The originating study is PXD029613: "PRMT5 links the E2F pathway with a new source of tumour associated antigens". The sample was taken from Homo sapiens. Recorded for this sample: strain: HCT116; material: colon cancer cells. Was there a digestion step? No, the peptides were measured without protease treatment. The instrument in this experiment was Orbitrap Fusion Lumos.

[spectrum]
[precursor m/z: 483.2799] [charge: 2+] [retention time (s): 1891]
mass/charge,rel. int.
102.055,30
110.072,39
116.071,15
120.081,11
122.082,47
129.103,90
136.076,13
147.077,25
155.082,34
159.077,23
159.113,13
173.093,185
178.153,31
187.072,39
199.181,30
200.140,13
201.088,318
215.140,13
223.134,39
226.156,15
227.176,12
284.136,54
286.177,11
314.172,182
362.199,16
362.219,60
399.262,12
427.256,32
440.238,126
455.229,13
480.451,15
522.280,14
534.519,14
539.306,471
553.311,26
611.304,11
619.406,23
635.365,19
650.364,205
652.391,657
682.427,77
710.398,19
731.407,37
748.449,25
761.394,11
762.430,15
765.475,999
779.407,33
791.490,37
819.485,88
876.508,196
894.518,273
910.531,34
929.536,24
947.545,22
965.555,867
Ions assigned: y2 +GA = 147.077; y3 +H = 284.136; y4 +R = 440.238; y5 +V = 539.306; y6 +L = 652.391; y7 +L = 765.475; y8 +E = 894.518; b2 +AE = 201.088; b3 +L = 314.172; b4 +L = 427.256; b6 +VR = 682.427; b7 +H = 819.485; b8 +G = 876.508; y5-NH3 = 522.280; y6-NH3 = 635.365; y7-NH3 = 748.449; a2 = 173.093; a3 = 286.177; a4 = 399.262; a7 = 791.490; precursor = 965.555; int(LL-CO) = 199.181; int(LL) = 227.176; Imm-E = 102.055; Imm-H = 110.072
Match: AELLVRHGA 99%
Precursor mass error: -0.2 ppm; Bond coverage: 8 of 8; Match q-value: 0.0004; Organism: Homo sapiens; Observed mass: 964.545 Da; Order taken from the database: none